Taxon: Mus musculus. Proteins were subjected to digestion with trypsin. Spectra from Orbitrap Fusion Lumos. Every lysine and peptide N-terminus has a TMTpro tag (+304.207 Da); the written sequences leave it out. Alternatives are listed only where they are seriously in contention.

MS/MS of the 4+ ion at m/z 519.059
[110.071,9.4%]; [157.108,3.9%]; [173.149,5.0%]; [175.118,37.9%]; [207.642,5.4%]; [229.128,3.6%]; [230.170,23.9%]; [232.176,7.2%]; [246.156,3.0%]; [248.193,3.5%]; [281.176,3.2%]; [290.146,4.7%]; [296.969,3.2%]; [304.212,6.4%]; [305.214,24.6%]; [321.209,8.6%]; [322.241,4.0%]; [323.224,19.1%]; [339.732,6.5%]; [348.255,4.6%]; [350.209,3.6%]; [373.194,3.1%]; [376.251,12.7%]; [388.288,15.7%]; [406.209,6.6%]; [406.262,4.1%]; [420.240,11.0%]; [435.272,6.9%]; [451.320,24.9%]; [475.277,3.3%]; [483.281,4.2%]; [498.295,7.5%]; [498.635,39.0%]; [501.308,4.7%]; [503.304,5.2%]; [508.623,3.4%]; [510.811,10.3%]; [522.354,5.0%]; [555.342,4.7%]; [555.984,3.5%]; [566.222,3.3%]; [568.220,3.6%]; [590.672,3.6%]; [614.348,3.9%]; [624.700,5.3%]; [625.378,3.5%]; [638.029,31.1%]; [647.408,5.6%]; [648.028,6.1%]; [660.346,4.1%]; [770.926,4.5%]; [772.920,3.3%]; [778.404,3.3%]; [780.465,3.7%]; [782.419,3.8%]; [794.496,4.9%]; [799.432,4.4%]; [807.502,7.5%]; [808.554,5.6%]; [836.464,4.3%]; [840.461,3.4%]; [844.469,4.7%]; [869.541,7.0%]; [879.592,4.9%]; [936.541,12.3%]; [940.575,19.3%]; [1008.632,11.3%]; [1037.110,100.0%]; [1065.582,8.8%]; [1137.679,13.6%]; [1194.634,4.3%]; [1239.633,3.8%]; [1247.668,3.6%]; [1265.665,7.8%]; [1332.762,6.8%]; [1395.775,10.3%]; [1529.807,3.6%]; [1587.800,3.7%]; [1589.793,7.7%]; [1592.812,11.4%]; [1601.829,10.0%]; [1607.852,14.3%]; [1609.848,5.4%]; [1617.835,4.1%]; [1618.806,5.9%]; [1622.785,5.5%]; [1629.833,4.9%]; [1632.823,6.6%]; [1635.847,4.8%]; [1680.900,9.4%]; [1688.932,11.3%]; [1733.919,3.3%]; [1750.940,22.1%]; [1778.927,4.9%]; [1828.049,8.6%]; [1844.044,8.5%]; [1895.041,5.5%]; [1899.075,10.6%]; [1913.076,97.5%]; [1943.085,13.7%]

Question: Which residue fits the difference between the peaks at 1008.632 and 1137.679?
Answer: Peak-to-peak difference 129.047; matches glutamate (E), residue mass 129.043.

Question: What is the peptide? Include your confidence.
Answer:
  AKAEEEEKAR (99%)

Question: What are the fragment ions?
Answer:
175.12  y1
246.16  y2
339.73  y3^2
807.50  y4
936.54  y5
1065.58  y6
1194.63  y7
1265.67  y8
376.25  b1
808.55  b2
879.59  b3
1008.63  b4
1137.68  b5
1395.78  b7
1828.05  b8
1899.08  b9
157.11  y1-H2O
229.13  y2-NH3
1247.67  y8-H2O
348.26  a1
1037.11  prec^2
305.21  tag ion

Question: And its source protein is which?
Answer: Caldesmon 1 (Cald1, E9QA15), residues 350 to 359.

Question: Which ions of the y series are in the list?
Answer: y1, y2, y3, y4, y5, y6, y7 and y8.